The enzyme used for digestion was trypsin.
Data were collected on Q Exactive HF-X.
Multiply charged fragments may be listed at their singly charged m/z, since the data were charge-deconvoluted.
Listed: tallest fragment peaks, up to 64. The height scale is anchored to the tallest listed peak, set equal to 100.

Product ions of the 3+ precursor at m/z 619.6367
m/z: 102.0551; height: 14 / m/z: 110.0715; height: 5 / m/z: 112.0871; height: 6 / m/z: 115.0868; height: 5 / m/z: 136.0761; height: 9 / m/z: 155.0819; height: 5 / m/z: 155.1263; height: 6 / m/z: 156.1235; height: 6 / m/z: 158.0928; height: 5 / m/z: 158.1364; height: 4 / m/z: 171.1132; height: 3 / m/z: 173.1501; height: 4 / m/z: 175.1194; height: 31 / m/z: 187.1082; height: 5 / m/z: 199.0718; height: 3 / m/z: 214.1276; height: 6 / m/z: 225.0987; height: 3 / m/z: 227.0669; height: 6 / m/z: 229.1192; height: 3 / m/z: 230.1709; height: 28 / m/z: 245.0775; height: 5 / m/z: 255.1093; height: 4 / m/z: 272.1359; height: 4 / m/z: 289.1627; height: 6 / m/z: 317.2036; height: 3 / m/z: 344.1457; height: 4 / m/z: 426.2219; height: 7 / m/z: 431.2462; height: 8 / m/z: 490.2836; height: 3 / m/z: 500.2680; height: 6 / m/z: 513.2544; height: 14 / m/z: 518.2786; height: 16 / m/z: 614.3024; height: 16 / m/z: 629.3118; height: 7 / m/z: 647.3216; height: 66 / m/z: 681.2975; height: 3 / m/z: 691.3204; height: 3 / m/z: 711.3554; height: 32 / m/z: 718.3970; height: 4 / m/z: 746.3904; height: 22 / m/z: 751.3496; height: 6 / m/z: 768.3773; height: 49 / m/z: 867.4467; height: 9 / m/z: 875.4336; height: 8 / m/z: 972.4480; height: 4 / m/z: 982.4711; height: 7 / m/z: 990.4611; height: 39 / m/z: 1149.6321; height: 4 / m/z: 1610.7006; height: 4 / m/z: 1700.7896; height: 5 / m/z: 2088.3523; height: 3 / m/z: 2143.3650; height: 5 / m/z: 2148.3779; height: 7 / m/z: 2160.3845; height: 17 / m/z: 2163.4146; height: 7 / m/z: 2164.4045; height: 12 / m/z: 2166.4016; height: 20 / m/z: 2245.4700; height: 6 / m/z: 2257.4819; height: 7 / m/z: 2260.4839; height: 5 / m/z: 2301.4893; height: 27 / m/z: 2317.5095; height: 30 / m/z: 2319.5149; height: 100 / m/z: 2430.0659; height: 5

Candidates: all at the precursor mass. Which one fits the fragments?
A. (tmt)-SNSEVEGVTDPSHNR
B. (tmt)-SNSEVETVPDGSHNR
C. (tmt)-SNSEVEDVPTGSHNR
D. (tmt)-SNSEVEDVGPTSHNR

Answer: D

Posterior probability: 99%
Peak annotations: 102.06 immonium E | 110.07 immonium H | 112.09 immonium R-NH3 | 155.08 internal GP | 158.09 y1-NH3 | 175.12 y1 | 225.10 internal SH | 227.07 internal ED-H2O | 229.12 internal EV | 230.17 intact tag | 245.08 internal ED | 272.14 y2-NH3 | 289.16 y2 | 317.20 b1 | 344.15 internal VED | 426.22 y3 | 431.25 b2 | 490.28 a3 | 500.27 b3-H2O | 513.25 y4 | 518.28 b3 | 614.30 y5 | 629.31 b4-H2O | 647.32 b4 | 711.36 y6 | 718.40 a5 | 746.39 b5 | 751.35 y7-NH3 | 768.38 y7 | 867.45 y8 | 875.43 b6 | 972.45 b7-H2O | 982.47 y9 | 990.46 b7